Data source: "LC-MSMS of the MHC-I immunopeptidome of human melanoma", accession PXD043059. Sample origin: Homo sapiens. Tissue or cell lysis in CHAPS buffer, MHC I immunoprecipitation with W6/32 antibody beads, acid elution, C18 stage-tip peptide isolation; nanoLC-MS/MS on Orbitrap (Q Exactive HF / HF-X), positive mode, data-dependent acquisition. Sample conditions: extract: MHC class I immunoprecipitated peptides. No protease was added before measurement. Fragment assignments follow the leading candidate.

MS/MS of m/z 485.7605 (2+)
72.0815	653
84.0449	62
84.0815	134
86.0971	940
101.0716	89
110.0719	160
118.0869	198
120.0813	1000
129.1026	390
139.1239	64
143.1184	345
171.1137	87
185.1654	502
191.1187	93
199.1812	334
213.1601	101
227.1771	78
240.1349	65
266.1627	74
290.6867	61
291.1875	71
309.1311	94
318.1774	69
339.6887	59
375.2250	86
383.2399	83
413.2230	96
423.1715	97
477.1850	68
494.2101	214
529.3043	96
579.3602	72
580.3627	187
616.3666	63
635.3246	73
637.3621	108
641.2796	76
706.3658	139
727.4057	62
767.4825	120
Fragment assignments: 118.0869 y(1), 213.1601 b(2), 635.3246 b(6), 706.3658 b(7), 185.1654 a(2), 309.1311 internal NGH, 423.1715 internal NGHN, 72.0815 imm V, 86.0971 imm L/I, 110.0719 imm H, 120.0813 imm F
Match: VLNGHNAFV (95%)
Modifications: none
Molecular formula: C44H67N13O12
Calculated monoisotopic mass: 969.5032 Da
Share of listed intensity explained: 54%
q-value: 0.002
Precursor neutral mass: 969.506 Da